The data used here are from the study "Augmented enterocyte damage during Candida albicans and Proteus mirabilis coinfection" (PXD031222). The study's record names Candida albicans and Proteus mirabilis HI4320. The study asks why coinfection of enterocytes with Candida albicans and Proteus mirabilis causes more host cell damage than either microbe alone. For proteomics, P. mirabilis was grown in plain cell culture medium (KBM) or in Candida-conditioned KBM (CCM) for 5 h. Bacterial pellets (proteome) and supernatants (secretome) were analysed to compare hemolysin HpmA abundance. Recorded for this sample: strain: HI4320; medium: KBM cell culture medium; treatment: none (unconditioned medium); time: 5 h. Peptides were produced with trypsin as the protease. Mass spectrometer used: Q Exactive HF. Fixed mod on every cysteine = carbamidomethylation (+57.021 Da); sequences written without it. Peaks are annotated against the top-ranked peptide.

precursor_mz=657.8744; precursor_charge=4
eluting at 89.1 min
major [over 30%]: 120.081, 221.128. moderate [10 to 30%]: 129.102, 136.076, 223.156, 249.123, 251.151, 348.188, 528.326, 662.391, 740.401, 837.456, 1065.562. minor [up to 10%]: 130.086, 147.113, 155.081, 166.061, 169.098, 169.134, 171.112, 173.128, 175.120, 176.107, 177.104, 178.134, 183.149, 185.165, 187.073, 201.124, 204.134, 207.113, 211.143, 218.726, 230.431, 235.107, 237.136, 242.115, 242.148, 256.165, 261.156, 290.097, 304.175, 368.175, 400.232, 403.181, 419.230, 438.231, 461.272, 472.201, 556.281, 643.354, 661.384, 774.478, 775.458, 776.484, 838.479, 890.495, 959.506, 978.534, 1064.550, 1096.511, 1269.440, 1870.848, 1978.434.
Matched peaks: 175.120 [y1] | 400.232 [y4] | 528.326 [y5] | 643.354 [y6] | 740.401 [y7] | 837.456 [y8] | 419.230 [y8²⁺] | 251.151 [b2] | 838.479 [y16-H2O²⁺] | 304.175 [b3-H2O] | 223.156 [a2]
Ranked matches:
#1 HLAALLSTQHHIVGVLTPPDKPAGR - 90%
Molecular formula: C118H194N36O32
Theoretical neutral mass: 2627.4660 Da
Precursor error: +1.0 ppm
Intensity explained: 19%
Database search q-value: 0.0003
From protein: Methionyl-tRNA formyltransferase (fmt, B4F1L6)
Position in protein: 19-43
Organism: Proteus mirabilis
Order not shown by the fragments: H1-L2, A3-T17, P22-G24
Apparently also in the isolation window: TFSSDISLISGGK [z=2] - 147.113 [y1] | 204.134 [y2] | 249.123 [b2] | 261.156 [y3] | 348.188 [y4] | 461.272 [y5] | 774.478 [y8]